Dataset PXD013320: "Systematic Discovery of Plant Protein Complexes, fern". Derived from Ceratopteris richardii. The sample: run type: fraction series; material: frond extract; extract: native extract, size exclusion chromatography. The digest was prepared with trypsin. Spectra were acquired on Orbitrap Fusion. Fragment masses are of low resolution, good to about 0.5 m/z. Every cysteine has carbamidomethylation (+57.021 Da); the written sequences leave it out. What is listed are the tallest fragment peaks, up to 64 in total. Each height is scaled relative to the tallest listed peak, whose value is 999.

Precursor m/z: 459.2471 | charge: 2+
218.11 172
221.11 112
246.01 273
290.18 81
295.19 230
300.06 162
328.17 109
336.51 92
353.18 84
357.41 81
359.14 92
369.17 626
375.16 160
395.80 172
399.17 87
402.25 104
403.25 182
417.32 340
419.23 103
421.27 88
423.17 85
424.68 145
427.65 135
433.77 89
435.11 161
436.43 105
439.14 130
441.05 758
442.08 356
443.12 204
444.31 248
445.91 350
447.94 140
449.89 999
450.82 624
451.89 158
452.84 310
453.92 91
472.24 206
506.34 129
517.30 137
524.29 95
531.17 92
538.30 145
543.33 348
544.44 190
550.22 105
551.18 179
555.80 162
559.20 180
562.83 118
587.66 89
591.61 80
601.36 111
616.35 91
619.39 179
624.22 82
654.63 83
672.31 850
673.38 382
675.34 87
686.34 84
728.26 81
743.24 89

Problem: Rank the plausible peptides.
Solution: NMEALLAR (high)

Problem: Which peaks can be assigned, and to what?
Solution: {"y3 +LAR": 359.14, "y4 +L": 472.24, "y5 +A": 543.33, "y6 +E": 672.31, "b3 +NME": 375.16, "b5 +AL": 559.20, "b7 +LA": 743.24, "a2": 218.11, "b2 or y2": 246.01, "prec-18(2+)": 449.89, "y6 M+1": 673.38}